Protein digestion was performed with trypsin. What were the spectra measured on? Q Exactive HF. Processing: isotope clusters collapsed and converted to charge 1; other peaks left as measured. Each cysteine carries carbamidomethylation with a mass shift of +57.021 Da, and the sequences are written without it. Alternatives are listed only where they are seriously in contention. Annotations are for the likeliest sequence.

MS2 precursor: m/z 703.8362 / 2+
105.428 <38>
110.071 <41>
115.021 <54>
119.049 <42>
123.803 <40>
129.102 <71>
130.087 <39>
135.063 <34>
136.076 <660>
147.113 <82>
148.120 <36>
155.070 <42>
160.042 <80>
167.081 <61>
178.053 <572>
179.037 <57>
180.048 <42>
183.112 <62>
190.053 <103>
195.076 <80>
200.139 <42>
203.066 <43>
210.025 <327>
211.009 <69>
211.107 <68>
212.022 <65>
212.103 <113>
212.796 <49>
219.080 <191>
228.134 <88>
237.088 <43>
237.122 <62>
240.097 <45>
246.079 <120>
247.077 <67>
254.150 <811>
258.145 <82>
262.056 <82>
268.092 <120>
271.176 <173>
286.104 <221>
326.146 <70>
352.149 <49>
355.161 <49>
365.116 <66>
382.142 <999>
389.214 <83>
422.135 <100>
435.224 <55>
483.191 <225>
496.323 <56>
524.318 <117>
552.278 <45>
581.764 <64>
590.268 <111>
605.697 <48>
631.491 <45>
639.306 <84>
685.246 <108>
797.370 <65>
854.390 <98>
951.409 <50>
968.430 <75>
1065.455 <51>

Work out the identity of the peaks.
147.113 is y1 | 389.214 is y3 | 552.278 is y4 | 639.306 is y5 | 797.370 is y7 | 854.390 is y8 | 968.430 is y9 | 590.268 is y11^2+ | 228.134 is b2 | 129.102 is y1-H2O | 130.087 is y1-NH3 | 258.145 is y2-NH3 | 951.409 is y9-NH3 | 1065.455 is y10-NH3 | 581.764 is y11-NH3^2+ | 211.107 is b2-NH3 | 200.139 is a2 | 326.146 is int(NPN) | 352.149 is int(TSY) | 136.076 is immonium Y

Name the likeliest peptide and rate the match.
- INPNNGGTSYNQK	0.99

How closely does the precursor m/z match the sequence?
Theoretical m/z = 703.8366, thus error = -0.5 ppm.

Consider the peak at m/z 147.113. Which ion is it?
That peak, m/z 147.113, is y1: the last residue (K), charge 1+.